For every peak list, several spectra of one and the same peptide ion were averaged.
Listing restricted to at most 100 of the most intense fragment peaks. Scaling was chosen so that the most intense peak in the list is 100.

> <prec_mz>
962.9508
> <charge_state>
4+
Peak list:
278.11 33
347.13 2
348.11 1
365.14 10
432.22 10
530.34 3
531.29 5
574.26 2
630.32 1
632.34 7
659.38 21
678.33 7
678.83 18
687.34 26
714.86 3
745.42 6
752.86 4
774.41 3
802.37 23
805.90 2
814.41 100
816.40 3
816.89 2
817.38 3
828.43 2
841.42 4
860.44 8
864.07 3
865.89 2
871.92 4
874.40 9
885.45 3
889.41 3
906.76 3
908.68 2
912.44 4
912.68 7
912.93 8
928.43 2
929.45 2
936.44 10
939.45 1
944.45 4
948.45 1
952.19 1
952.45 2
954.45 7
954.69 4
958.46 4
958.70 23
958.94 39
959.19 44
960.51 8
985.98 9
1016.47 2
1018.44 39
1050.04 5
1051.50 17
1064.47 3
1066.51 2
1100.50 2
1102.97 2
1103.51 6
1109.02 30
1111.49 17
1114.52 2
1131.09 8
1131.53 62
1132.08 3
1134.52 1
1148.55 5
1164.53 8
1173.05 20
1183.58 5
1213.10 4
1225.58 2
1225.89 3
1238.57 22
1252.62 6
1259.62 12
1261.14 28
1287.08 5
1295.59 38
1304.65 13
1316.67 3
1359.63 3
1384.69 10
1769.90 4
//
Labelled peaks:
y4	530.34
y5 +E	659.38
y6 +D	774.41
y8 +YE	1066.51
y12^2	814.41
y13^2 +D	871.92
y14^2 +E	936.44
y15^2 +V	985.98
y16^2 +M	1051.50
y17^2 +D	1109.02
y18^2 +Q	1173.05
y19^2 +M	1238.57
y20^2 +N	1295.59
y20^3	864.07
y21^2 +K	1359.63
y21^3	906.76
y22^3 +L	944.45
y24^3 +SE	1016.47
y29^4	912.44
b5	574.26
b6 +L	687.34
b7 +D	802.37
b8 +S	889.41
b9 +E	1018.44
b10 +L	1131.53
b11 +K	1259.62
b11^2	630.32
b13^2 +NM	752.86
b14^2 +Q	816.89
b15^2 +D	874.40
b19^2	1111.49
b23^3	928.43
b30^3	1225.58
y7-18	885.45
y12-17^2	805.90
y17-17^2	1100.50
y18-17^2	1164.53
y20-17^2	1287.08
b10-17	1114.52
b12-18^2	678.33
b12-17^2	678.83
b15-17^2	865.89
b19-17^2	1102.97
parent-18^4	958.46
parent-17^4	958.70
b14^2+i	817.38
y29^4+i	912.68
y29^4+2i	912.93
parent-17^4+i	958.94
parent-17^4+2i	959.19
b30^3+i	1225.89
Rank 1: SDQSRLDSELKNMQDMVEDYRNKYEDEINKR, 0.99
Theoretical neutral mass: 3847.7741 Da; Share of listed intensity explained: 75%; Protein's organism: Homo sapiens; Order not fixed by the main ion series: S1-D2, Q3-R5, Y20-K23, Y24-E25, I28-K30

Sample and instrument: The material is from Homo sapiens. Fragmentation = HCD.